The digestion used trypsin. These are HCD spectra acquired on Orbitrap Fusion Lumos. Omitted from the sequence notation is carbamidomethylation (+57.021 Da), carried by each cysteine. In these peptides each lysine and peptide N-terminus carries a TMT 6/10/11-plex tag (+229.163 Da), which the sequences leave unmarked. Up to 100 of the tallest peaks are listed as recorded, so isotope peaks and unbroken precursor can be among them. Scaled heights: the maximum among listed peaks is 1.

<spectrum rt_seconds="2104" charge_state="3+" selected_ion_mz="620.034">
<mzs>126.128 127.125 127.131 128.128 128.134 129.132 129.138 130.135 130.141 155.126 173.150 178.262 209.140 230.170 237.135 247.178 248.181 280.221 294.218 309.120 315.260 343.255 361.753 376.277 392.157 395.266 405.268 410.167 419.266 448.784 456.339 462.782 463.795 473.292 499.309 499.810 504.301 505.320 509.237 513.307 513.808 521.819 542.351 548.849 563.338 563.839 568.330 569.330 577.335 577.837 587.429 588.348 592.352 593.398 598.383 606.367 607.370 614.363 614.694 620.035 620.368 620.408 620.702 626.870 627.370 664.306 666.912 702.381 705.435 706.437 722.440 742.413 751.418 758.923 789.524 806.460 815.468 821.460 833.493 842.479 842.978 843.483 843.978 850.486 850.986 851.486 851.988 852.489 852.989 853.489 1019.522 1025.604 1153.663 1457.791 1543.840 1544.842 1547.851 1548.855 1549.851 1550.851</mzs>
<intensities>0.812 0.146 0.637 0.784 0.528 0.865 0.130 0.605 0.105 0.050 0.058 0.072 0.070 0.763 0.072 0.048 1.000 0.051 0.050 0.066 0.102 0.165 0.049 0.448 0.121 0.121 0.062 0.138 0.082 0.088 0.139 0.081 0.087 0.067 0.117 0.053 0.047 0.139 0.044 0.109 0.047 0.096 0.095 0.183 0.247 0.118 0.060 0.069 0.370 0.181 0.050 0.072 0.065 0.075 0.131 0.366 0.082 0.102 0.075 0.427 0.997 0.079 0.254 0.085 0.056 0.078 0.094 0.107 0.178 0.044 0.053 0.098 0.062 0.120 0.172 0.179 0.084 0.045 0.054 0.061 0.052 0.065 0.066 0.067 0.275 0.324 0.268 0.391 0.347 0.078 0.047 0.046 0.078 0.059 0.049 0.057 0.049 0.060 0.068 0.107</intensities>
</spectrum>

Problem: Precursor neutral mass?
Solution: 1857.080 Da = 3 × (m/z − 1.00728).

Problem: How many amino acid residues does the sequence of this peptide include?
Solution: 10 residues.

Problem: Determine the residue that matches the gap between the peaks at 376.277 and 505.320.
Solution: The spacing of 129.043 matches glutamate (E), whose residue mass is 129.043.

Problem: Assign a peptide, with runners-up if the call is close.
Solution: KYSSTQVTEK (confidence 0.99)

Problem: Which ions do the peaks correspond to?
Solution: {"126.128": "reporter", "127.125": "reporter", "127.131": "reporter", "128.128": "reporter", "128.134": "reporter", "129.132": "reporter", "129.138": "reporter", "130.135": "reporter", "130.141": "reporter", "230.170": "intact tag", "294.218": "b1++", "376.277": "y1+", "419.266": "b3++", "462.782": "b4++", "504.301": "b5-H2O++", "505.320": "y2+", "513.307": "b5++", "513.808": "b5++ isotope", "568.330": "b6-H2O++", "577.335": "b6++", "577.837": "b6++ isotope", "587.429": "b1+", "606.367": "y3+", "607.370": "y3+ isotope", "614.363": "prec-NH3+++", "614.694": "prec-NH3+++ isotope", "620.035": "prec+++", "626.870": "b7++", "627.370": "b7++ isotope", "705.435": "y4+", "706.437": "y4+ isotope", "833.493": "y5+", "1025.604": "b5+", "1153.663": "b6+"}

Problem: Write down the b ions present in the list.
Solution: b1, b3, b4, b5, b6 and b7.